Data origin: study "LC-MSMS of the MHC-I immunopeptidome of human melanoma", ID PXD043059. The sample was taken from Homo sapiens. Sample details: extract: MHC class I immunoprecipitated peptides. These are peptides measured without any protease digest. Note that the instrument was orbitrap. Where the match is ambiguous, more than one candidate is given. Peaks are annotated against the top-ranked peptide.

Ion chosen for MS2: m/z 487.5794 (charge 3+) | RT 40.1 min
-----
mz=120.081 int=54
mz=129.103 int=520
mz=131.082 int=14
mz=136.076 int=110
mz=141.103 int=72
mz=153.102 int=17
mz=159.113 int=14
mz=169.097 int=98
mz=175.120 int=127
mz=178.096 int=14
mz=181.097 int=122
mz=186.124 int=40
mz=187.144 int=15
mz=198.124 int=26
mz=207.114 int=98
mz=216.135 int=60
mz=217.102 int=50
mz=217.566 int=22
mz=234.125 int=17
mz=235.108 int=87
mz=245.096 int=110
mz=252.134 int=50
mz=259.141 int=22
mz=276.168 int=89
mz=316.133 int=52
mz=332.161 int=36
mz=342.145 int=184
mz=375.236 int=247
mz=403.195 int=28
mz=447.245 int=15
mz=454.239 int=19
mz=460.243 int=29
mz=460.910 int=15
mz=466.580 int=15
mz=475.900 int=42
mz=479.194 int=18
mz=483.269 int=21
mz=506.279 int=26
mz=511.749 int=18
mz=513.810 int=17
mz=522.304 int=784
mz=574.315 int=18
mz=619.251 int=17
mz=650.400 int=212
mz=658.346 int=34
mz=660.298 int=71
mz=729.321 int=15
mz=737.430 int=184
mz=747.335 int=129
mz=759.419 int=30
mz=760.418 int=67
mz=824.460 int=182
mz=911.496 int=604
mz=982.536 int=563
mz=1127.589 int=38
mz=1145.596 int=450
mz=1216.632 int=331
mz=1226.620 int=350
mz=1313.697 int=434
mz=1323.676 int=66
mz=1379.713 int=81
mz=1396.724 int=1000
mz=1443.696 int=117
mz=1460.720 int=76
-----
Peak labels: 120.08 -> immonium F, 136.08 -> immonium Y, 141.10 -> internal PA-CO, 169.10 -> internal PA, 175.12 -> y1, 181.10 -> b2-CH4SO, 198.12 -> internal SK-H2O, 207.11 -> internal AY-CO, 216.14 -> internal SK, 217.10 -> a2, 235.11 -> internal AY, 245.10 -> b2, 252.13 -> b3-CH4SO, 259.14 -> y2-NH3, 276.17 -> y2, 316.13 -> b3, 332.16 -> internal PAY, 375.24 -> y3, 403.20 -> internal PAYA, 447.25 -> y8-H2O++, 479.19 -> b4, 522.30 -> y4, 619.25 -> b6-H2O, 650.40 -> y5, 660.30 -> b7-CH4SO, 737.43 -> y6, 747.34 -> b8-CH4SO, 824.46 -> y7, 911.50 -> y8, 982.54 -> y9, 1127.59 -> y10-H2O, 1145.60 -> y10, 1216.63 -> y11, 1313.70 -> y12, 1460.72 -> precursor
Call: M(+15.99)PAYASSSKFVTR [0.99]
Modifications: oxidation on M1
Molecular formula: C64H101N17O20S
Order not fixed by the main ion series: none